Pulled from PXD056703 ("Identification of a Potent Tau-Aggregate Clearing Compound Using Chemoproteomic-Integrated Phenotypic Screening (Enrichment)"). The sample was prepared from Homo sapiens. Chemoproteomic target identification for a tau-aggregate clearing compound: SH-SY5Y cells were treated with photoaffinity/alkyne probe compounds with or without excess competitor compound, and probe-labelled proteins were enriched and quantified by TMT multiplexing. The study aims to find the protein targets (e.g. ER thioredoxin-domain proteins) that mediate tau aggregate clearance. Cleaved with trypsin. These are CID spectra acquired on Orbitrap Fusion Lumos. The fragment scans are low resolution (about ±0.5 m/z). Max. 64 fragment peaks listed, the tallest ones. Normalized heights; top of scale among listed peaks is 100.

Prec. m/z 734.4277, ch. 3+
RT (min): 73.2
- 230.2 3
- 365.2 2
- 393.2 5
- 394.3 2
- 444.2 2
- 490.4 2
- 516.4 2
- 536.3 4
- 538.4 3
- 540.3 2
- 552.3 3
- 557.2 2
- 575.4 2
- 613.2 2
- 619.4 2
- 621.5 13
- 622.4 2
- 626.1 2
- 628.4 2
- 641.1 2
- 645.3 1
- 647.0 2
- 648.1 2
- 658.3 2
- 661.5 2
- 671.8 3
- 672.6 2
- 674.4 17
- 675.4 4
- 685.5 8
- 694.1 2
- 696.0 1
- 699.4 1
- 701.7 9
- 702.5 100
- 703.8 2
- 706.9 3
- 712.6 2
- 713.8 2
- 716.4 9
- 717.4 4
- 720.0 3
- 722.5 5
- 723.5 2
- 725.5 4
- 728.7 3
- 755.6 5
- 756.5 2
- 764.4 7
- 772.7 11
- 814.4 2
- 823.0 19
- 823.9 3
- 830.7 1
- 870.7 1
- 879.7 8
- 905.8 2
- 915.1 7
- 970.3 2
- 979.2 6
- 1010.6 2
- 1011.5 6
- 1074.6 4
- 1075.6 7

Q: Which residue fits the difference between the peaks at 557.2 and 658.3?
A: The distance between the peaks is 101.1, which fits the residue mass of threonine (T), 101.0.

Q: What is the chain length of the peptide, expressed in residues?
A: 16 residues in total.

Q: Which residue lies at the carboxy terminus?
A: Lysine, symbol K.

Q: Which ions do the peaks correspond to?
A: 674.4 y4+; 621.5 y7++; 772.7 y10++; 823.0 y11++; 879.7 y12++; 915.1 y13++; 979.2 y14++; 444.2 b4+; 557.2 b5+; 658.3 b6+; 675.4 y4+ isotope

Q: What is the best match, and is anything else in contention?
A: FPQALTSNTPLK[TMT6plex]PSNK[TMT6plex]
How sure: near certain, 99%